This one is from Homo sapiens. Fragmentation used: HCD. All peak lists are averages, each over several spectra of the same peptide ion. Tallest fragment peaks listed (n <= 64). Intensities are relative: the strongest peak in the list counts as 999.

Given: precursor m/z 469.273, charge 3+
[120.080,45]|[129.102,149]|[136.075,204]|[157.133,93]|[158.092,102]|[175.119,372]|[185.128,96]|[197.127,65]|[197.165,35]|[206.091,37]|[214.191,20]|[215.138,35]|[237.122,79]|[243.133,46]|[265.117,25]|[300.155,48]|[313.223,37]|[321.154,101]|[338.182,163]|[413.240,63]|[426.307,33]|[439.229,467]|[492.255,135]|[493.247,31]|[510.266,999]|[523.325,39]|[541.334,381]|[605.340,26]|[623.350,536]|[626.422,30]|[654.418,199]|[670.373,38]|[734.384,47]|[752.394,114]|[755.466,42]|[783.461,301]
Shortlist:
1. KLALDLEIATYR [possible]
2. KLALDIEIATYR [possible]
Ions assigned (best match): 136.075 [imm. Y] | 157.133 [int(LA-CO)] | 158.092 [y1-NH3] | 175.119 [y1] | 185.128 [int(LA)] | 214.191 [a2] | 215.138 [int(LE-CO)] | 237.122 [int(TY-CO)] | 243.133 [int(LE)] | 265.117 [int(TY)] | 300.155 [int(ALD)] | 313.223 [b3] | 321.154 [y2-NH3] | 338.182 [y2] | 413.240 [int(LALD)] | 426.307 [b4] | 439.229 [y3] | 492.255 [y4-H2O] | 510.266 [y4] | 523.325 [b5-H2O] | 541.334 [b5] | 605.340 [y5-H2O] | 623.350 [y5] | 626.422 [a6] | 654.418 [b6] | 734.384 [y6-H2O] | 752.394 [y6] | 755.466 [a7] | 783.461 [b7]